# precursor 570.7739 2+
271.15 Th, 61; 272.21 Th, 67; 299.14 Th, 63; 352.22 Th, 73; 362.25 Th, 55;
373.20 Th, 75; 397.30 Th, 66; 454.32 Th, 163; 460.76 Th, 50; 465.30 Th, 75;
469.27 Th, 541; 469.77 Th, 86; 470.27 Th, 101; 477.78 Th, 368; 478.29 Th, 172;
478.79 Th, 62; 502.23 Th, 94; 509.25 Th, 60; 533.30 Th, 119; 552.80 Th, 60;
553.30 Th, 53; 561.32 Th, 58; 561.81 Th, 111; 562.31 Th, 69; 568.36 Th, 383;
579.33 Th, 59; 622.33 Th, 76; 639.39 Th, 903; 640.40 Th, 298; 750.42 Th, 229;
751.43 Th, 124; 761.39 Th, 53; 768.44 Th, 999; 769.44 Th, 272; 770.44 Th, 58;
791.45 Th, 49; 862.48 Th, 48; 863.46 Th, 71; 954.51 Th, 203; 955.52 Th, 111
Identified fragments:
397.30 → y3 +HLK
454.32 → y4 +G
568.36 → y5 +N
639.39 → y6 +A
768.44 → y7 +E
954.51 → y8 +W
477.78 → y8^2+
373.20 → b3 +GEW
502.23 → b4 +E
622.33 → y6-17
750.42 → y7-18
533.30 → y9-18^2+
863.46 → b8-18
561.81 → precursor-18^2+
640.40 → y6 isotope
769.44 → y7 isotope
955.52 → y8 isotope
Rank 1: GEWEANGHLK, 99%
Mods: none
Formula: C50H73N15O16
Precursor mass error: -2.4 ppm
Share of listed intensity explained: 68%
Backbone bonds with an ion: 6 of 9
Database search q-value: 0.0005
Protein: Long-chain-fatty-acid--CoA ligase 1 (FAA1, P30624)
Precursor neutral mass: 1139.533 Da
Order not fixed by the main ion series: G1-E2, H8-K10

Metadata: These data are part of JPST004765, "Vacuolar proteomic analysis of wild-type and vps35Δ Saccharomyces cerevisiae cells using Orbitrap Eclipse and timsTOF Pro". The analysed material came from Saccharomyces cerevisiae. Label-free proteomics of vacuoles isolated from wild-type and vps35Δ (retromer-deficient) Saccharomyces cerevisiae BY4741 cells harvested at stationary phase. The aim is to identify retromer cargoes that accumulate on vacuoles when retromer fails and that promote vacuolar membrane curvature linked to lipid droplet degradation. Sample details: strain: BY4741; material: isolated vacuoles; genotype: vps35 deletion; time: stationary phase. enzyme=trypsin. Fragment tolerance: 0.5 m/z.